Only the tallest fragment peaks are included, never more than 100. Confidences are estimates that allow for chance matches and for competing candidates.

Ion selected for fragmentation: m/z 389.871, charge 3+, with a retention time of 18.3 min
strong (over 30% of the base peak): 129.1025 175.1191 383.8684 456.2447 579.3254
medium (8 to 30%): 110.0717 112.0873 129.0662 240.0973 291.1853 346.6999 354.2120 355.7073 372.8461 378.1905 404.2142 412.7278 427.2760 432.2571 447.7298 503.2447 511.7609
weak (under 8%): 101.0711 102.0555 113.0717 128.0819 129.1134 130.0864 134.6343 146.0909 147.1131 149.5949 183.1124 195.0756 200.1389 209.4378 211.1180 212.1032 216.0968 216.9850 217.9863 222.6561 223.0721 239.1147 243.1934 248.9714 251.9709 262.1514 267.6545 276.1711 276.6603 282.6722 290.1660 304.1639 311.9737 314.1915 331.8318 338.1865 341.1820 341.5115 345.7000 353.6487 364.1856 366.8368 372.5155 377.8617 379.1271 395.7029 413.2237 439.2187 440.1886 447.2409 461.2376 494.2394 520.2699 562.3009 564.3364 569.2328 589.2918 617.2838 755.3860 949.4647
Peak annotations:
mz,ion
175.1191,y1 +R
222.6561,y3^2 +LR
291.1853,y4^2 +H
355.7073,y5^2 +E
412.7278,y6^2 +N
456.2447,y7^2 +S
520.2699,y8^2 +Q
314.1915,y2-17
427.2760,y3-17
564.3364,y4-17
282.6722,y4-17^2
346.6999,y5-18^2
404.2142,y6-17^2
447.2409,y7-18^2
447.7298,y7-17^2
511.7609,y8-17^2
239.1147,b2-18
240.0973,b2-17
440.1886,b4-18
569.2328,b5-18
353.6487,b6-18^2
101.0711,a1
383.8684,precursor-18^3
216.0968,int QS
494.2394,int NEHL
102.0555,imm. E
110.0717,imm. H
112.0873,imm. R-17
129.1134,imm. R
Likeliest peptide: QQSNEHLRR (confident, 99%)
Mods: none
Chemical formula: C46H78N20O16
Monoisotopic mass: 1166.5905 Da
Share of listed intensity explained: 48%
Backbone bonds with an ion: 7 of 8
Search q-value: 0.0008
Precursor neutral mass: 1166.591 Da
Stretches of unproven order: L7-R8

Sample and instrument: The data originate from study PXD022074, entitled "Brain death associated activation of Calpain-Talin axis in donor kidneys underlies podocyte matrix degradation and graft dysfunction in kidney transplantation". The analysed material came from Homo sapiens. The sample: run type: fraction series; material: kidney cortex biopsy, pooled; fraction: gel slice 08. Protein cleavage by trypsin. The instrument used was Q Exactive HF.